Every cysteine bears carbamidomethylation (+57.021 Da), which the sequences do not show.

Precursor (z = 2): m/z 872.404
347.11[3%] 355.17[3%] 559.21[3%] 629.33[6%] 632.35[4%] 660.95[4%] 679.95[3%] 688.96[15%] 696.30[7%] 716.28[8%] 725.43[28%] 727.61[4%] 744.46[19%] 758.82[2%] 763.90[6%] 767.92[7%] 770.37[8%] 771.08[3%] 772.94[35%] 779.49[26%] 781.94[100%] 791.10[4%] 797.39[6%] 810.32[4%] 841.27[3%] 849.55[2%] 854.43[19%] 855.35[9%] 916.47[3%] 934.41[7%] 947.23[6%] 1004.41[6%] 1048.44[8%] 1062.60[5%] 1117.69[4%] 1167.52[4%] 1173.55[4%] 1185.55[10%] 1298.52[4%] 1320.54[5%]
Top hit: ADCVIHTHKEEELY [almost certain, 99%]
Modifications: only the fixed ones; Monoisotopic mass: 1742.7934 Da; Bond coverage: 10 of 13; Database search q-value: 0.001; Stretches of unproven order: A1-C3
Matched peaks:
b(3): 347.11
b(5): 559.21
b(6): 696.30
b(12)-H2O 2+: 716.28
b(12) 2+: 725.43
y(12)-H2O 2+: 770.37
b(13)-H2O 2+: 772.94
y(12) 2+ or b(7)-H2O: 779.49
b(13) 2+: 781.94
b(7): 797.39
y(6): 810.32
b(8)-H2O: 916.47
b(8): 934.41
y(8): 1048.44
b(9): 1062.60
y(9)-H2O: 1167.52
b(10)-H2O: 1173.55
y(9): 1185.55
y(10): 1298.52
b(11): 1320.54

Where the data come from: Species of origin: Oryza sativa. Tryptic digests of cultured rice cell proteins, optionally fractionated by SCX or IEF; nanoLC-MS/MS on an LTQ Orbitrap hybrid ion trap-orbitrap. Recorded for this sample: material: undifferentiated cultured cells; extract: tryptic digest. Peptides were produced with trypsin as the protease. Acquired on LTQ Orbitrap. Fragment masses are of low resolution, good to about 0.5 m/z.